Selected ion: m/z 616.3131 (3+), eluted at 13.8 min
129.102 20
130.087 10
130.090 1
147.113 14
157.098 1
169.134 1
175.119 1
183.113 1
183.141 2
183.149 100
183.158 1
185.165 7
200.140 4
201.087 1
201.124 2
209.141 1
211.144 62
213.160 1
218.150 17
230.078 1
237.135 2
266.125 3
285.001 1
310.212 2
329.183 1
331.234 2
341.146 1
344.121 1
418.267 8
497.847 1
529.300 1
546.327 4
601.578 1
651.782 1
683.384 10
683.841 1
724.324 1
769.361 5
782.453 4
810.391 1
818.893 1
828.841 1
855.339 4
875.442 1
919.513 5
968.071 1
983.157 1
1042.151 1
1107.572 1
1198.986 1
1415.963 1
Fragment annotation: y(1) (147.11), y(2) (218.15), y(3) (331.23), y(4) (418.27), y(5) (546.33), y(6) (683.38), y(7) (782.45), y(8) (919.51), y(10) (1107.57), y(15)++ (769.36), y(16)++ (818.89), y(17)++ (875.44), b(2) (211.14), b(3) (310.21), y(1)-H2O (129.10), y(1)-NH3 (130.09), y(2)-H2O (200.14), y(2)-NH3 (201.12), y(5)-NH3 (529.30), y(16)-NH3++ (810.39), a(2) (183.15), internal VG (157.10), internal LV-CO (185.17), internal HV-CO (209.14), internal LV (213.16), internal DN (230.08), internal HV (237.14), internal HQ (266.13), internal QSL (329.18), internal GDNG (344.12)
Rank 1: PLVGDNGSGMHVHQSLAK (confidence 99%)
Modifications: none
Molecular formula: C78H127N25O25S
Theoretical neutral mass: 1845.9156 Da
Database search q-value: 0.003
Precursor neutral mass: 1845.917 Da
Stretches of unproven order: G4-S8, G9-M10

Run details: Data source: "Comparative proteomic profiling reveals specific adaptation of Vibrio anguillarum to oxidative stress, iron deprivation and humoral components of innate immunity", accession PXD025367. Taxonomy: Vibrio anguillarum. Enzyme used for proteolysis: trypsin. Mass spectrometer Q Exactive, fragmentation HCD.